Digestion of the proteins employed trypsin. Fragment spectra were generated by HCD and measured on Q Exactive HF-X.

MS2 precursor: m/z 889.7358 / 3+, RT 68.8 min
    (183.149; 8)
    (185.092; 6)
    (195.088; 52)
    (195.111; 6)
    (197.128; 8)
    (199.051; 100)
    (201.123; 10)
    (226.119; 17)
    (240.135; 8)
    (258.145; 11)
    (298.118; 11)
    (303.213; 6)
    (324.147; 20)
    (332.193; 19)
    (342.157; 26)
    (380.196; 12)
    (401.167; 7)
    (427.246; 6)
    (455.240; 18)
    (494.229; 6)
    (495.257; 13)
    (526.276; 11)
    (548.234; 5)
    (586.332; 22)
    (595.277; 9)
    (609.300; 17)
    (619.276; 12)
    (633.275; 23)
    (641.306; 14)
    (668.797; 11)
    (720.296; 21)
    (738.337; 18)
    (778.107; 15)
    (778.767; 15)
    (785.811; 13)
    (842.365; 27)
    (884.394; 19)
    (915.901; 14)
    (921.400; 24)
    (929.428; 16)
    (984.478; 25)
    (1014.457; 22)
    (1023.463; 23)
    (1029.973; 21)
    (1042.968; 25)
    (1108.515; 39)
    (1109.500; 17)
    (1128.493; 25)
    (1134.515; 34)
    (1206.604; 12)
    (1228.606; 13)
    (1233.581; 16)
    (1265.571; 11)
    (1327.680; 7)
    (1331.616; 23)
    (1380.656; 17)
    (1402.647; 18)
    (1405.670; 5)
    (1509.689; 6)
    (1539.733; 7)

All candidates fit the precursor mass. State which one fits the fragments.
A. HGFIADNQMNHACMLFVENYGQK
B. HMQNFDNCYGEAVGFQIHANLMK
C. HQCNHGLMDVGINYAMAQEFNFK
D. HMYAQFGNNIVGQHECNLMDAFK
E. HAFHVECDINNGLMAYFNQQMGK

Final answer: A, HGFIADNQMNHACMLFVENYGQK. The number of matched b and y ions is 22 for A, 1 for B, 3 for C, 1 for D and 1 for E.

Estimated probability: 99%
Marked peaks: b2+ = 195.088, y2-NH3+ = 258.145, b3-H2O+ = 324.147, y3+ = 332.193, b3+ = 342.157, a4+ = 427.246, b4+ = 455.240, y4+ = 495.257, b5+ = 526.276, y5+ = 609.300, b11++ = 633.275, b6+ = 641.306, b12++ = 668.797, b13++ = 720.296, y6+ = 738.337, b14++ = 785.811, b15++ = 842.365, y15-NH3++ = 884.394, b16++ = 915.901, y8+ = 984.478, b9+ = 1014.457, b10+ = 1128.493, y10+ = 1228.606, y11+ = 1331.616, y12+ = 1402.647, y13+ = 1539.733